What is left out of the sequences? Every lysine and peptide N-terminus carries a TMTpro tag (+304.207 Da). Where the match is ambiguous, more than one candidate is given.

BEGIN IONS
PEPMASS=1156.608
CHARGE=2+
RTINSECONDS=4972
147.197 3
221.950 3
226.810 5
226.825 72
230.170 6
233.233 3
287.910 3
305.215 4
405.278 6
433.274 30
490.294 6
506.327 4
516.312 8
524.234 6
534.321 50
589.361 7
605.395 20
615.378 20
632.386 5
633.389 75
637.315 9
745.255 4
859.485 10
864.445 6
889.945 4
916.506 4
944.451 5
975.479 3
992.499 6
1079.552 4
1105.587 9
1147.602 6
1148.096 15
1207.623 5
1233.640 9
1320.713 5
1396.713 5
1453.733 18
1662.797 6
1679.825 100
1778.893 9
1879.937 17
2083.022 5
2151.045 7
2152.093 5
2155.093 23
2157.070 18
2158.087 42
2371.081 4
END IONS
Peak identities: 524.234 (y4); 637.315 (y5); 864.445 (y7); 992.499 (y8); 1105.587 (y9); 1233.640 (y10); 1396.713 (y11); 1453.733 (y12); 1679.825 (y14); 1778.893 (y15); 889.945 (y15^2); 1879.937 (y16); 433.274 (b1); 534.321 (b2); 633.389 (b3); 859.485 (b5); 916.506 (b6); 1207.623 (b8); 1320.713 (b9); 975.479 (y8-NH3); 1662.797 (y14-NH3); 516.312 (b2-H2O); 615.378 (b3-H2O); 405.278 (a1); 506.327 (a2); 605.395 (a3); 1147.602 (precursor-H2O^2); 1148.096 (precursor-NH3^2); 305.215 (intact tag)
Best match: QTVPEGYQLQQVLMMSR (99%)
Mods: only the fixed ones
Calculated monoisotopic mass: 2311.1989 Da
Cleavages seen: 11 of 16
Precursor neutral mass: 2311.201 Da
Specificity: one end was not made by the enzyme
Residues whose order the peaks leave open: P4-E5, Q11-V12, M14-R17

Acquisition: Cleaved with trypsin. The measurements were made on Orbitrap Fusion Lumos.